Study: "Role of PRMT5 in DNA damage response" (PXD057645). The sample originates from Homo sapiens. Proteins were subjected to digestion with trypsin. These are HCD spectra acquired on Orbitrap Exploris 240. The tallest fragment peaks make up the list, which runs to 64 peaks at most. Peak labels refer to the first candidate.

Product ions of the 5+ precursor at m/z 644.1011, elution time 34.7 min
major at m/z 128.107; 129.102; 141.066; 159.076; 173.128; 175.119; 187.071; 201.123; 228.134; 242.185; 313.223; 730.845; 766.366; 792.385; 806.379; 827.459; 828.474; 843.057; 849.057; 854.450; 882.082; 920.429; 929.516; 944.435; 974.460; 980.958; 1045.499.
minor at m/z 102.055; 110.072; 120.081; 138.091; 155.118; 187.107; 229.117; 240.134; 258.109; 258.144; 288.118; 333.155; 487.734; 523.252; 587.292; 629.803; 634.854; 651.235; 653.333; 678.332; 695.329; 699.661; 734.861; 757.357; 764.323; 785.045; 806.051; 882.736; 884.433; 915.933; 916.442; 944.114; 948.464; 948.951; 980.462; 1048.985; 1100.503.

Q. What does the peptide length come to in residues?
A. Number of residues: 29.

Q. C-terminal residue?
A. Arginine, i.e. R.

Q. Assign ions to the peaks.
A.
y1 175.119
y10++ 629.803
y11++ 695.329
y12++ 730.845
y13++ 766.366
y16++ 915.933
y17++ 980.462
y18++ 1048.985
y18+++ 699.661
y21+++ 806.051
y22+++ 849.057
y23+++ 882.082
y24+++ 920.429
y25+++ 944.114
b2 201.123
b3 258.144
y13-H2O++ 757.357
y17-CH4SO++ 948.464
b3-H2O 240.134
a2 173.128
GEA internal 258.109
TGE internal 288.118
immonium E 102.055
immonium H 110.072
immonium F 120.081
y21+++ iso1 806.379
y16++ iso1 916.442
y17++ iso1 980.958

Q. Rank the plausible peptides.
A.
* VTGEADVEFATHEEAVAAMSKDRANM[Oxidation]QHR (confidence 0.90)
* VTGEADVEFATHEEAVAAM[Oxidation]SKDRANMQHR (confidence 0.10)
The doubt is over which residue is modified.

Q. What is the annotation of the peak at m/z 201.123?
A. m/z 201.123 is identified as b2, representing the first 2 residues (VT), charge 1+.

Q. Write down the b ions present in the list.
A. b2 and b3.

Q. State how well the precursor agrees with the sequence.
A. m/z calculated: 644.1018. Resulting error: -1.0 ppm.

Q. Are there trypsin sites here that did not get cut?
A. 2 found, after K21 and R23.